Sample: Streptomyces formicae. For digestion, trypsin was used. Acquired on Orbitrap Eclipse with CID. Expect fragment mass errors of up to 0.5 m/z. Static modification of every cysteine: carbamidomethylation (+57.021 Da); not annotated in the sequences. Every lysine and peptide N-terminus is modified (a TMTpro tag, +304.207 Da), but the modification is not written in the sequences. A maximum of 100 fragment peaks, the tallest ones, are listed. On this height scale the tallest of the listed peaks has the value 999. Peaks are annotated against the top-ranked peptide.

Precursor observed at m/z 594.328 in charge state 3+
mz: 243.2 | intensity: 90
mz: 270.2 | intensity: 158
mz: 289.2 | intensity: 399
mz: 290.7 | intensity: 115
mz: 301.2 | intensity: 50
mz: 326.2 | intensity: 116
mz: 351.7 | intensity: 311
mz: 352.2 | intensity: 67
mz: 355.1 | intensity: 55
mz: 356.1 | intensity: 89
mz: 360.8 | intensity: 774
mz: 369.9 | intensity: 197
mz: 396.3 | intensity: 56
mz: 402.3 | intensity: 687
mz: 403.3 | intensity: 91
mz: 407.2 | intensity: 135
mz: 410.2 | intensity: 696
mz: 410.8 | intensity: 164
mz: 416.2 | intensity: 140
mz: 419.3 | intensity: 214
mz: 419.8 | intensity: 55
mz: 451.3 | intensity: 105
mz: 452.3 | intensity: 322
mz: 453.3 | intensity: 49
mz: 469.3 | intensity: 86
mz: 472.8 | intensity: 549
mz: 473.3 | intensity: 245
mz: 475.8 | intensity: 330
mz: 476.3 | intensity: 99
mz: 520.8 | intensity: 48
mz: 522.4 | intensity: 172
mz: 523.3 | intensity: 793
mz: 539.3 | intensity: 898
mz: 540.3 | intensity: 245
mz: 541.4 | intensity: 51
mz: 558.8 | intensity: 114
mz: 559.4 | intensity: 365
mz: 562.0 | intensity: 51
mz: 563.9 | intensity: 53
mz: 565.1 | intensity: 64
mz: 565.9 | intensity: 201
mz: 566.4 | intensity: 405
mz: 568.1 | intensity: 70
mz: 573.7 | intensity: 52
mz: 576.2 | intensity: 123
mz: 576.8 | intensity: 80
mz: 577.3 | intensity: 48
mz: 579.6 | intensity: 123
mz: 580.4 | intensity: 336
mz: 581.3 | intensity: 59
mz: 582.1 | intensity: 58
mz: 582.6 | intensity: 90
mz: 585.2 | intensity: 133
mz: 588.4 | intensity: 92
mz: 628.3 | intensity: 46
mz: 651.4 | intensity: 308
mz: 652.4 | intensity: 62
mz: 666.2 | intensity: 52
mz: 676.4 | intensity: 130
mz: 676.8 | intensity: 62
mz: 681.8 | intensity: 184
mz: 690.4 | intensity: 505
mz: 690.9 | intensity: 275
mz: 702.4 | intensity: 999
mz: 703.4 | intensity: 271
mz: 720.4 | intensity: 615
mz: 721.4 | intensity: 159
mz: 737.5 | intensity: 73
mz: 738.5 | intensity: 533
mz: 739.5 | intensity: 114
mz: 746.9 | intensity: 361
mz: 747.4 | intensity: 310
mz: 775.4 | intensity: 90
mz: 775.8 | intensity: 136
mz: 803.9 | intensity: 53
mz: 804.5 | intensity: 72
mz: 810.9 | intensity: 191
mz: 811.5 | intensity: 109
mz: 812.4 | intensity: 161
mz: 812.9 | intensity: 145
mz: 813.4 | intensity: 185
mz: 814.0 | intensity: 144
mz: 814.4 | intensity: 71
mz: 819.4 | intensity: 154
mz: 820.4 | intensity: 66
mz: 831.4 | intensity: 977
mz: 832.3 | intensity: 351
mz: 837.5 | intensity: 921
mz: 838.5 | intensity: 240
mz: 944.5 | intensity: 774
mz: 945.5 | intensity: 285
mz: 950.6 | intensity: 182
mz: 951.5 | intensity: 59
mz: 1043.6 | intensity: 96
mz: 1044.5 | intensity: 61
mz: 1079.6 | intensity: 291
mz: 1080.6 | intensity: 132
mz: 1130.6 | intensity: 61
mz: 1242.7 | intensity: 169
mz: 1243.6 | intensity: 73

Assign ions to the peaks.
y3 +GGR	289.2
y4 +L	402.3
y5 +H	539.3
y5++	270.2
y6 +Y	702.4
y6++	351.7
y7 +E	831.4
y7++	416.2
y8 +L	944.5
y8++	472.8
y9 +V	1043.6
y9++	522.4
y10 +S	1130.6
y10++	565.9
b1 +F	452.3
b2 +Q	580.4
b3 +A	651.4
b4 +S	738.5
b5 +V	837.5
b6 +L	950.6
b6++	475.8
b7 +E	1079.6
b8 +Y	1242.7
b9++ +H	690.4
b10++ +L	746.9
b11++ +G	775.4
b12++ +G	803.9
y7-H2O	813.4
b4-H2O	720.4
b5-H2O	819.4
precursor-H2O+++	588.4
y4 isotope	403.3
b1 isotope	453.3
b2 isotope	581.3
b3 isotope	652.4
y6 isotope	703.4
b4 isotope	739.5
y7 isotope	832.3
b5 isotope	838.5
y8 isotope	945.5
b6 isotope	951.5
y9 isotope	1044.5
b7 isotope	1080.6
b8 isotope	1243.6

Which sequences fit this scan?
#1 FQASVLEYHLGGR (99%)

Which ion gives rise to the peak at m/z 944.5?
mz=944.5; ion=y8; description=the last 8 residues (LEYHLGGR), charge 1+

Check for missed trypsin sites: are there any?
Zero.

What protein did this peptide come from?
UvrABC system protein A (J4032_18685, A0ABY3WKX6), residues 622 to 634; it is shared, with other genes numbering 1.